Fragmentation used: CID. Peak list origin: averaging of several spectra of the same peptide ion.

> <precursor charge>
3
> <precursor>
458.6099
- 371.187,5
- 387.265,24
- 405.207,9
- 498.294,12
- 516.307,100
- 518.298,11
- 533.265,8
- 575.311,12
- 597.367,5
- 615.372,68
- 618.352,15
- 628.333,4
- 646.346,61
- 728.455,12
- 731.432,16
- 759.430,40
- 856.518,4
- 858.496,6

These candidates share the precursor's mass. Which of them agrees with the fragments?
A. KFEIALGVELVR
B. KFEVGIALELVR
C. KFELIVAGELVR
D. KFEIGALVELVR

D, KFEIGALVELVR.

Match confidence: 99%
Fragment ions:
ion	m/z
internal EIGA	371.187
y3	387.265
b3	405.207
y4-H2O	498.294
y4	516.307
b5	575.311
y5-H2O	597.367
y5	615.372
a6	618.352
b6-H2O	628.333
b6	646.346
y6	728.455
a7	731.432
b7	759.430
y8	856.518
b8	858.496